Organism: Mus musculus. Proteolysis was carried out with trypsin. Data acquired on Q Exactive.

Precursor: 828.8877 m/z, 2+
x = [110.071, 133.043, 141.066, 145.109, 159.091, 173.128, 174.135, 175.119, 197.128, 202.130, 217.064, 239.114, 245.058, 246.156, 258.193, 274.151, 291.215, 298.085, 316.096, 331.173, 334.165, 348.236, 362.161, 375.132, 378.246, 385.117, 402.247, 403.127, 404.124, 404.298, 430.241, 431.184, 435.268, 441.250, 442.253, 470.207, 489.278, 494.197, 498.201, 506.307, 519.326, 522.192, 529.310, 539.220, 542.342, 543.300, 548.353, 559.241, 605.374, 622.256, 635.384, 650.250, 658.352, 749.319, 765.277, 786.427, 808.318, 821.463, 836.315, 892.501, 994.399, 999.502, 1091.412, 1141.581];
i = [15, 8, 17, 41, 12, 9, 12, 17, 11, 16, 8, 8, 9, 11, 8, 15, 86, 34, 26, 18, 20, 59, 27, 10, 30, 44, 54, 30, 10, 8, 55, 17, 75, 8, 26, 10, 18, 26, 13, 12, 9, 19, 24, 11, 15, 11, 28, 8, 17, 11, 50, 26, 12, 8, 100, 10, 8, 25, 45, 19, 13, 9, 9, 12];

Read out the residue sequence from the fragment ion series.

The precursor's neutral mass is 1655.761 Da, given m/z 828.8877 and charge 2+.

y ions, from the C-terminus, starting at water plus a proton (19.018):
y1 291.215: +272.197 = K(+144.10)
y2 348.236: +57.021 = G
y3 435.268: +87.032 = S
y4 548.353: +113.085 = L/I
y5 635.384: +87.031 = S
y6 821.463: +186.079 = W
y7 892.501: +71.038 = A
Final y -> MH+: 764.27 = an open gap

b ions: N-terminus first, starting mass one proton (1.007):
b1 202.130: +201.123 = G with the terminal +144.10
b2 362.161: +160.031 = C(+57.02)
b3 522.192: +160.031 = C(+57.02)
b4 650.250: +128.058 = Q
b5 765.277: +115.027 = D
b6 836.315: +71.038 = A

Calculated mass 1655.764 Da; matched peptide [iTRAQ4plex]-GC[Carbamidomethyl]C[Carbamidomethyl]QDAWSLSGK[iTRAQ4plex]. Note that the steps do not separate L from I.

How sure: 99%
Annotated peaks:
133.043: immonium C(cam)
145.109: whole tag
159.091: immonium W
174.135: a1
202.130: b1
291.215: y1
334.165: a2
348.236: y2
362.161: b2
404.124: int C[Carbamidomethyl]QD
435.268: y3
494.197: a3
522.192: b3
548.353: y4
622.256: a4
635.384: y5
650.250: b4
765.277: b5
808.318: a6
821.463: y6
836.315: b6
892.501: y7
1091.412: b8-H2O